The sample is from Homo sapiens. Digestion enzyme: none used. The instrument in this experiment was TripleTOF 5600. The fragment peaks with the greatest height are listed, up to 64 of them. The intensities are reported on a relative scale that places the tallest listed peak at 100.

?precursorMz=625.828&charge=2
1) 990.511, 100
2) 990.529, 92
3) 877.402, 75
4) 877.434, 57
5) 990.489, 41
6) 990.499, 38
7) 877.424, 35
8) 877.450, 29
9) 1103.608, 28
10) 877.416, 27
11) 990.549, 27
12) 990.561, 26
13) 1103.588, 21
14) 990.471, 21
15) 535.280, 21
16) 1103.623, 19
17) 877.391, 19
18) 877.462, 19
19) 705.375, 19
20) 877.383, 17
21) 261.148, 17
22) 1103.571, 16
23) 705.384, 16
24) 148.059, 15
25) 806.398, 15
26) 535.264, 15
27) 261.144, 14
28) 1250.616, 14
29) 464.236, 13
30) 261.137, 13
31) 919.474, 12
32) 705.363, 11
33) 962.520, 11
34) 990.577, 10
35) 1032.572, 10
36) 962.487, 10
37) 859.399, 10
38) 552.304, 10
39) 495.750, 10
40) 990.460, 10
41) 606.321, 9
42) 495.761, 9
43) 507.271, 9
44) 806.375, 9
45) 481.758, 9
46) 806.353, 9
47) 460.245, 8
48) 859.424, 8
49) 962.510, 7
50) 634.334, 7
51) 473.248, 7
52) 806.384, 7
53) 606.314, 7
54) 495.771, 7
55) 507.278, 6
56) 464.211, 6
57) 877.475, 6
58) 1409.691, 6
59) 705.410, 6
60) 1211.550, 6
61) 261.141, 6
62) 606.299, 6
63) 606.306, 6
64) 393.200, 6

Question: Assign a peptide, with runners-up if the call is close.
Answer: APGTHAAVGDLLE
Certainty: 99%

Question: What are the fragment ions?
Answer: {"148.059": "y1", "261.144": "y2", "464.236": "b5", "495.750": "b11^2", "507.271": "a6", "535.264": "b6", "552.304": "b12^2", "606.299": "b7", "705.363": "b8", "859.399": "b10-H2O", "877.416": "b10", "962.510": "a11", "990.499": "b11", "1103.588": "b12"}

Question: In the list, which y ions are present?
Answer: y1 and y2.